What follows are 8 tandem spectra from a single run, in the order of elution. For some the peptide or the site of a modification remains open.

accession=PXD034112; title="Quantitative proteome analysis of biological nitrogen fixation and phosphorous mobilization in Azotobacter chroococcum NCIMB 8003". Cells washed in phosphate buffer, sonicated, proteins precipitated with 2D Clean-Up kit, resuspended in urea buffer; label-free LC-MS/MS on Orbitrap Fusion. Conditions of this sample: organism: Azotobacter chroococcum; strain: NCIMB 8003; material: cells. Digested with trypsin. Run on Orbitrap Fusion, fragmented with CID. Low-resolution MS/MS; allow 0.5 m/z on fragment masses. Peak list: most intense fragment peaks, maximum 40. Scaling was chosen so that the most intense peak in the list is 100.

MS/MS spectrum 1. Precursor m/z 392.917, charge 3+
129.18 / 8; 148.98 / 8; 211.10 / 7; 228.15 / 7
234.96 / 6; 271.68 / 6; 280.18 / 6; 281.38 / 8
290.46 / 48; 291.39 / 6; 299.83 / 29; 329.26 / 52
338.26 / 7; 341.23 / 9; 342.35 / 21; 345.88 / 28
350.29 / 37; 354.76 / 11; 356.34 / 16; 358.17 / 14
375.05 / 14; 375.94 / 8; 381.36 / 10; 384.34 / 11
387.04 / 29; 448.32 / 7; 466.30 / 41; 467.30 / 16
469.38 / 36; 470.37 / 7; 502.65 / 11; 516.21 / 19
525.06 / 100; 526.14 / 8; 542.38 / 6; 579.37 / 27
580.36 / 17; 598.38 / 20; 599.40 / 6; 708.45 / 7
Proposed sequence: unknown
Observed mass: 1175.729 Da

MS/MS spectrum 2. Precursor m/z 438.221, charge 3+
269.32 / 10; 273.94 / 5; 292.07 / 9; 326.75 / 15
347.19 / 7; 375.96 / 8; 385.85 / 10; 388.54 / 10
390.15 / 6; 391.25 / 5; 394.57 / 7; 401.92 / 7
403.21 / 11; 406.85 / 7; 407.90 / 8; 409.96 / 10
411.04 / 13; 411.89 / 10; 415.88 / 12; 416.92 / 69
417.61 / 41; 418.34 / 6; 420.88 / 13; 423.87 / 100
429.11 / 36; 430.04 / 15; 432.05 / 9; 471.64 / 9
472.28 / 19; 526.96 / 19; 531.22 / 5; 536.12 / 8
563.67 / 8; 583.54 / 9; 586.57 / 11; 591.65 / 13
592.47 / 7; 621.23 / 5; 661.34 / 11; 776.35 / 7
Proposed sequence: M[+15.9949]LERDDFSKR, 0.70
Observed mass: 1311.641 Da
Explained peaks: 269.32 (y4++); 273.94 (b4++); 326.75 (y5++); 388.54 (b6++); 526.96 (y8++); 583.54 (y9++); 661.34 (b5); 776.35 (b6)

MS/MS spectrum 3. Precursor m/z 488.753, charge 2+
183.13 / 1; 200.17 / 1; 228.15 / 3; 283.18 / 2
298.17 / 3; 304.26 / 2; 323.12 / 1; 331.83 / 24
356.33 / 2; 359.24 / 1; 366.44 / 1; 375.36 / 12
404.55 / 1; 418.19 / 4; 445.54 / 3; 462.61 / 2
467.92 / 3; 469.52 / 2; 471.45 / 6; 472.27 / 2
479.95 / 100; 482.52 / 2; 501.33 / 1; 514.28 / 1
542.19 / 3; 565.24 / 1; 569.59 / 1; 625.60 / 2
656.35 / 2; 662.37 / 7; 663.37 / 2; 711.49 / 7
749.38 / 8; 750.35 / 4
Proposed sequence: QVSPFNER, 0.85
Molecular formula: C42H65N13O14 | Share of listed intensity explained: 79% | Observed mass: 975.491 Da | Stretches of unproven order: Q1-V2, P4-F5, E7-R8
Explained peaks: 228.15 (b2); 298.17 (b3-NH3); 304.26 (y2); 331.83 (y5++); 375.36 (y6++); 418.19 (y3); 479.95 (precursor-H2O++); 542.19 (b5-NH3); 662.37 (y5); 663.37 (y5 isotope); 749.38 (y6); 750.35 (y6 isotope)

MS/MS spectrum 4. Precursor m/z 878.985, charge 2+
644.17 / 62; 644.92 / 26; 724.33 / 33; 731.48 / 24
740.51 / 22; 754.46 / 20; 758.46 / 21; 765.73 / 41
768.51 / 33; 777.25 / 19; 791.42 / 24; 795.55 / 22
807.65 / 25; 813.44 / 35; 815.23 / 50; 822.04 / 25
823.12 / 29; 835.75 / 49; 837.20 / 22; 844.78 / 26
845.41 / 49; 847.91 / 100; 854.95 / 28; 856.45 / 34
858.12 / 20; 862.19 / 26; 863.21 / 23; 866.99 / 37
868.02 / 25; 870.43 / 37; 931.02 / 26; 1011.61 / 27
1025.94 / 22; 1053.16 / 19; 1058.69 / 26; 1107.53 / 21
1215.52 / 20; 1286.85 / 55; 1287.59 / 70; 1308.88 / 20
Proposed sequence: TAINAPMQGSAADIIKR, 0.45
Observed mass: 1755.955 Da
Explained peaks: 644.17 (y12++); 870.43 (precursor-H2O++); 1058.69 (y10); 1286.85 (y12)

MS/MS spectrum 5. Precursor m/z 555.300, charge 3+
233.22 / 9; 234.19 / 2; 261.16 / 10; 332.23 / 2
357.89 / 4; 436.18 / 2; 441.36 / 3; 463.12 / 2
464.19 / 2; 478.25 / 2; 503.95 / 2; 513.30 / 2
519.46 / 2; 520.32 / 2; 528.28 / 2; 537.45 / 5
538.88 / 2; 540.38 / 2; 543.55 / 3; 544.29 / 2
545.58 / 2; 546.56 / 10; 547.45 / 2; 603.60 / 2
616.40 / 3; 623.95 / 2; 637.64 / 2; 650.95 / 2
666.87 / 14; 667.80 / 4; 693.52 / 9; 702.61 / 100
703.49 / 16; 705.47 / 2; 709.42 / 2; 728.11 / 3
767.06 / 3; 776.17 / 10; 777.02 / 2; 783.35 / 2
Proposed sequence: LFATDSEADLRNIAK, 0.90
Molecular formula: C72H118N20O25 | Share of listed intensity explained: 64% | Observed mass: 1662.878 Da | Stretches of unproven order: D5-D9, L10-K15
Explained peaks: 233.22 (a2); 261.16 (b2); 332.23 (b3); 357.89 (y6++); 616.40 (y11++); 666.87 (y12++); 693.52 (y13-H2O++); 702.61 (y13++); 776.17 (y14++)

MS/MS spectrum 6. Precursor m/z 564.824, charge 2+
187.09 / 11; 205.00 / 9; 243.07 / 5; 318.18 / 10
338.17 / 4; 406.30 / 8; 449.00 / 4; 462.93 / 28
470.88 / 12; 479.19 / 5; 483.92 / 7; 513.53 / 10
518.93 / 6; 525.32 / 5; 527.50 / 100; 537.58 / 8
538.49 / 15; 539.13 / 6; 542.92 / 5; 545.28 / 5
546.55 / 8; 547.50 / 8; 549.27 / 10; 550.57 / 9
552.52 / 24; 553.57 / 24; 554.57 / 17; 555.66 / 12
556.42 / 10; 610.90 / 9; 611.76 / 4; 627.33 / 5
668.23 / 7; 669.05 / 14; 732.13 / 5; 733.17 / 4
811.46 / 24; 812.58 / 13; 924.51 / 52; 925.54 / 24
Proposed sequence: IREVEALIEG, 0.70
Observed mass: 1127.633 Da
Explained peaks: 187.09 (y2-H2O); 205.00 (y2); 318.18 (y3); 406.30 (b7++); 462.93 (b8++); 527.50 (b9++); 627.33 (b5); 811.46 (b7); 812.58 (b7 isotope); 924.51 (b8); 925.54 (b8 isotope)

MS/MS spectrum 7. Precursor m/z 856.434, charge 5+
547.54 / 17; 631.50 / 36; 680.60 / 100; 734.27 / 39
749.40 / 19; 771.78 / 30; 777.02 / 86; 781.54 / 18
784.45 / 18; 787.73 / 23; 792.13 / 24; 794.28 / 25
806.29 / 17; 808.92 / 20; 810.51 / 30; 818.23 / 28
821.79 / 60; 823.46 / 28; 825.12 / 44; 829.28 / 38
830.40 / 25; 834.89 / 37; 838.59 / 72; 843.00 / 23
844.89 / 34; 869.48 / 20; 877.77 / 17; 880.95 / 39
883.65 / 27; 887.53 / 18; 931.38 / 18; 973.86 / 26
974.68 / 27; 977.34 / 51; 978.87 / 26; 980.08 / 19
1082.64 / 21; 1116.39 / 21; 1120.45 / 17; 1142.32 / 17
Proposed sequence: not identified
Observed mass: 4277.134 Da

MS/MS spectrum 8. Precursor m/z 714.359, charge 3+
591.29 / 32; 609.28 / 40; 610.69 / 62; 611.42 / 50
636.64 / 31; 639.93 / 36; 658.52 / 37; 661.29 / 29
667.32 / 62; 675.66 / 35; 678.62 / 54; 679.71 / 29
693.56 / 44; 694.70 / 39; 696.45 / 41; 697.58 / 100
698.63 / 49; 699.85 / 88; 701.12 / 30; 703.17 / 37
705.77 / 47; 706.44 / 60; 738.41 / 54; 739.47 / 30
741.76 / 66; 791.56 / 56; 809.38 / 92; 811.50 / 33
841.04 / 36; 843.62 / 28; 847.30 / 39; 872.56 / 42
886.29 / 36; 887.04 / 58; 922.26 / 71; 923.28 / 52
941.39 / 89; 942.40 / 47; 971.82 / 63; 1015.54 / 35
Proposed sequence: no peptide assigned
Observed mass: 2140.055 Da